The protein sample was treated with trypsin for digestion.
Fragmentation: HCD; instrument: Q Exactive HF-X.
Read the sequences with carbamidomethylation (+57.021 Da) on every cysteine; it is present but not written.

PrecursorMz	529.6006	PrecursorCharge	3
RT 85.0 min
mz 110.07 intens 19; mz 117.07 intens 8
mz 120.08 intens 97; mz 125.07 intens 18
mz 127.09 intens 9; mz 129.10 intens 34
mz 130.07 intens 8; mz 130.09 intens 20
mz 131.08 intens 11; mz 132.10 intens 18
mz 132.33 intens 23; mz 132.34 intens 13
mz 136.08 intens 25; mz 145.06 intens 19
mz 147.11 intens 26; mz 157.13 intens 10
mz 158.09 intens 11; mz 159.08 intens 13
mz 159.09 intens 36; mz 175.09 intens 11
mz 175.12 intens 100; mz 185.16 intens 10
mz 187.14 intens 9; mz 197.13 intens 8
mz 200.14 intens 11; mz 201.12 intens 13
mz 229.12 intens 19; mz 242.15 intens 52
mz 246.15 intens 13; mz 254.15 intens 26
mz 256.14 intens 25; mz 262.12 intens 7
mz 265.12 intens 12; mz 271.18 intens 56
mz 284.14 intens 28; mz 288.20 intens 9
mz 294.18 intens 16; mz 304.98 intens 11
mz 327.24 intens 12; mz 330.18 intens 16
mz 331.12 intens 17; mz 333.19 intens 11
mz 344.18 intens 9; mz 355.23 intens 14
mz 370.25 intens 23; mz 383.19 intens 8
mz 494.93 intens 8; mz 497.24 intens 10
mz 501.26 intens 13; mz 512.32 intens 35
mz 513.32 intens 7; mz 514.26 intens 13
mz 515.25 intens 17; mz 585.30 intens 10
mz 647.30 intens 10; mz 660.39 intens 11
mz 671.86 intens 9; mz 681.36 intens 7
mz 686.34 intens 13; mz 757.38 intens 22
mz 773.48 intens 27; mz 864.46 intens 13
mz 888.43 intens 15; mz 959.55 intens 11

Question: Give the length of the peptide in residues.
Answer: It contains 16 residues.

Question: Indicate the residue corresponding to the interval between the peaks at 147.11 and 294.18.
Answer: That is a gap of 147.07, so it matches phenylalanine (F) (residue mass 147.07).

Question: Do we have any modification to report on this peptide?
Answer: No, there is none to report.

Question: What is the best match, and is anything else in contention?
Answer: SGADIAIAMATAGYFK
Est. probability: 99%

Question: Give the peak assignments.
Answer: Imm-F (120.08) | y1-H2O (129.10) | y1 (147.11) | Imm-Y (136.08) | y7 (757.38) | y1-NH3 (130.09) | b2 (145.06) | b6 (515.25) | b4 (331.12) | y2 (294.18) | y8 (888.43) | y6 (686.34) | y4 (514.26) | b6-H2O (497.24) | y5 (585.30) | a2 (117.07) | b8-H2O (681.36)